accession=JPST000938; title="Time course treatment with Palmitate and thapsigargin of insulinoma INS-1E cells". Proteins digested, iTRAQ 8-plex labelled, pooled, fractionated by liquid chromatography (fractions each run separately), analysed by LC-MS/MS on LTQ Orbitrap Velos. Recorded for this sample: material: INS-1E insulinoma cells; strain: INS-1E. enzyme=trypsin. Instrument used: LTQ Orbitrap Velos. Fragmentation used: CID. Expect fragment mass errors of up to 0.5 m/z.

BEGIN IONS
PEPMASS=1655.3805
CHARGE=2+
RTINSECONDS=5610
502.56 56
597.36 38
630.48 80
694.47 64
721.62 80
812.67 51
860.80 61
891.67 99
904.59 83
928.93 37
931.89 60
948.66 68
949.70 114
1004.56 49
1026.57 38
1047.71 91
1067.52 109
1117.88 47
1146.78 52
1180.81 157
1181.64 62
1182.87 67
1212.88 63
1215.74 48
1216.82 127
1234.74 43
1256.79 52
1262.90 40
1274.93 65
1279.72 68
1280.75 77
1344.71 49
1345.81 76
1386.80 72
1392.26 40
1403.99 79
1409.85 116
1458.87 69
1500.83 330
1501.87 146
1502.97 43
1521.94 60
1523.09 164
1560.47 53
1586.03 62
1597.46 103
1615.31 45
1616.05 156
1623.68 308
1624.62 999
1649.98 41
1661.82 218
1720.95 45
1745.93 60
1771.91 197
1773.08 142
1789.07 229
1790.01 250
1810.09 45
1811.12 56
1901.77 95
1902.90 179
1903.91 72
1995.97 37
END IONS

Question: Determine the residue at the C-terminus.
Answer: Arginine (R)

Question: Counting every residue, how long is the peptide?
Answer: Number of residues: 26.

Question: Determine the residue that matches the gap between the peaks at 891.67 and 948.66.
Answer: Measured gap 56.99 versus residue mass 57.02: a match to glycine (G).

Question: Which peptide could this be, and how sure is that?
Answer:
  [iTRAQ8plex]-LM[Oxidation]EPIYLVEIQC[Carbamidomethyl]PEQVVGGIYGVLNR (confident, 99%)

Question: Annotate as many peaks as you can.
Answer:
694.47	b(3)
721.62	y(6)
891.67	y(8)
904.59	b(5)
948.66	y(9)
1047.71	y(10)
1067.52	b(6)
1146.78	y(11)
1180.81	b(7)
1181.64	b(7) iso1
1256.79	y(12)-H2O
1274.93	y(12)
1279.72	b(8)
1386.80	y(13)-NH3
1403.99	y(13)
1500.83	y(14)
1501.87	y(14) iso1
1521.94	b(10)
1649.98	b(11)
1771.91	y(16)-NH3
1773.08	y(16)-NH3 iso1
1789.07	y(16)
1790.01	y(16) iso1
1810.09	b(12)
1811.12	b(12) iso1